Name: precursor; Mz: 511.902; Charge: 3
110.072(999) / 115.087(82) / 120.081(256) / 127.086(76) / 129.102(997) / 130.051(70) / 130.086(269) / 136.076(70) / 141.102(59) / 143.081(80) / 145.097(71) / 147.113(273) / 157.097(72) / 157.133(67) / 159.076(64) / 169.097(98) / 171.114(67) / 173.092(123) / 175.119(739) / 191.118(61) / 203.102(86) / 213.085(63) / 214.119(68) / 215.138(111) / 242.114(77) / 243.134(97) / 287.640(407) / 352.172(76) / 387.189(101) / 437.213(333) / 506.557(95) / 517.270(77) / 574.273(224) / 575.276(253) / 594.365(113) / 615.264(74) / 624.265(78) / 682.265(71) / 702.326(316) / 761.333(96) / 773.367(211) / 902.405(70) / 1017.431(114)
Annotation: 175.119 [y1] | 437.213 [y3] | 574.273 [y4] | 287.640 [y4^2] | 702.326 [y6] | 773.367 [y7] | 387.189 [y7^2] | 902.405 [y8] | 1017.431 [y9] | 624.265 [y11^2] | 517.270 [b5] | 761.333 [b7] | 169.097 [b2-17] | 615.264 [b6-17] | 159.076 [int. GT] | 203.102 [int. TT] | 110.072 [imm(H)] | 120.081 [imm(F)]
Candidate peptides:
  KGTTEDEAGAHFDR - very strong
Molecular formula: C63H96N20O25; Monoisotopic mass: 1532.6855 Da; Matched intensity: 56%; Bond coverage: 8 of 13; Source protein: Uncharacterized protein (PANT1444_LOCUS22063, A0A7S0I6G3); Taxon: Phaeocystis antarctica

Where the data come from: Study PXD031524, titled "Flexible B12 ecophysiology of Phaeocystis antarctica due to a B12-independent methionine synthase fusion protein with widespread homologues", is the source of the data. Biological source: Phaeocystis antarctica. The digestion used trypsin. Measurements were performed with Q Exactive as the instrument.